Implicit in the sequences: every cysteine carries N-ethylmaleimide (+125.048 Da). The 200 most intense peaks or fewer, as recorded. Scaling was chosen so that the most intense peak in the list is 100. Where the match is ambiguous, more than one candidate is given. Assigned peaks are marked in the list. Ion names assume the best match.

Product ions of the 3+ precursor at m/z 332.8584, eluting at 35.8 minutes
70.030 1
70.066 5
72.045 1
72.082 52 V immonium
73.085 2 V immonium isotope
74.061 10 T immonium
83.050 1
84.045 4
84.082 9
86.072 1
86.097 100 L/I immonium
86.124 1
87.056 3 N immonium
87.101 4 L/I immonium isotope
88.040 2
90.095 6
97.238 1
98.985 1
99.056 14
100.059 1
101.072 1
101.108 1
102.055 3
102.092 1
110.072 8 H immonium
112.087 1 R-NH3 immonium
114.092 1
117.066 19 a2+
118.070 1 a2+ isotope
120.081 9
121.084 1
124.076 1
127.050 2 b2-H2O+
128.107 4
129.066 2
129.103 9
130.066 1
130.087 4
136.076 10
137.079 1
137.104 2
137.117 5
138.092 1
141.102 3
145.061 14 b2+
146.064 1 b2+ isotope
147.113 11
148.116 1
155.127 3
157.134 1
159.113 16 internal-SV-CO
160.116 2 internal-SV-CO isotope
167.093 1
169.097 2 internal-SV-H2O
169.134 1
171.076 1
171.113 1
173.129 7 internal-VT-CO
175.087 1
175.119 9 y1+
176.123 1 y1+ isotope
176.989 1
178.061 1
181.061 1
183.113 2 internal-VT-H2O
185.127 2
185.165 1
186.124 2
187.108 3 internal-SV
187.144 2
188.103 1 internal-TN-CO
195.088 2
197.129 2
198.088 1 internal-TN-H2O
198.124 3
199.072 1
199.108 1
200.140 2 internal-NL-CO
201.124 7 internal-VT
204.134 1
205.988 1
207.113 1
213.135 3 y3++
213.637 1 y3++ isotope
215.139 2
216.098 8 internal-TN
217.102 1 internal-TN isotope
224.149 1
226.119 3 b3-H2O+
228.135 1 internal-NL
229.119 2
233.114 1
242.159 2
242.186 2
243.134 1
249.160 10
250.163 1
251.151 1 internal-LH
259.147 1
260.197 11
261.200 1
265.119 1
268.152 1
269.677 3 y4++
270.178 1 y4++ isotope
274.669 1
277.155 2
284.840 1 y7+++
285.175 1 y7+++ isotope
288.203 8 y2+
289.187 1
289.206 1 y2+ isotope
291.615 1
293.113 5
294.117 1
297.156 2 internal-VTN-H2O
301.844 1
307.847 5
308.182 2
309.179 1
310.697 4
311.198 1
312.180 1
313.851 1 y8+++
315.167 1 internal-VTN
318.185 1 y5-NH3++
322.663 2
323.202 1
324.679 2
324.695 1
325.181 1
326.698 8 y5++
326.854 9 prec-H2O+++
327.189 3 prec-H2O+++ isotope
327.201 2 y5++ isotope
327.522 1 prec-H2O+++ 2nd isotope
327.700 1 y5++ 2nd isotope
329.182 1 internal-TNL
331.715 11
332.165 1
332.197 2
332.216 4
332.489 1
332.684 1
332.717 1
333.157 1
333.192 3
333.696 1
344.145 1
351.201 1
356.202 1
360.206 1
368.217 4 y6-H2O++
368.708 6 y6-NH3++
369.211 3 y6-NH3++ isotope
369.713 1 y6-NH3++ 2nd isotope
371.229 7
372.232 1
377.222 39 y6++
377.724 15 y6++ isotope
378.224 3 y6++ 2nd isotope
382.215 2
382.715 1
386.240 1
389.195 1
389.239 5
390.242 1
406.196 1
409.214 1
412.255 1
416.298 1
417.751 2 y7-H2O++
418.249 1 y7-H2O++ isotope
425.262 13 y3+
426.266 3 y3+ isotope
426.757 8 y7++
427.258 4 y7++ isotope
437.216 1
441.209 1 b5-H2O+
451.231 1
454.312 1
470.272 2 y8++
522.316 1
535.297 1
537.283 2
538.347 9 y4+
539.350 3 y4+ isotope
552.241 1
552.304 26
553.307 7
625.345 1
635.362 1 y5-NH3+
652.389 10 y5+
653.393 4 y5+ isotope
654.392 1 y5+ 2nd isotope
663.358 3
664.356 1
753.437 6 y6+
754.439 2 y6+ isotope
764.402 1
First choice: GSVTNLHIR
Confidence: secure
Modifications: none
Elemental formula: C42H73N15O13
Calculated mass: 995.5512 Da
Error: +2.1 ppm
Share of listed intensity explained: 60%
Cleavages seen: 8 of 8
Order taken from the database: none

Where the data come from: This one is from Drosophila melanogaster. Experimental condition: strain: S2R+; material: cells; silac mix: Hakai knockdown (heavy) vs lacZ control knockdown (light), forward. Proteins were proteolysed with trypsin. The mass spectrometer used was Q Exactive Plus, with HCD as the fragmentation method.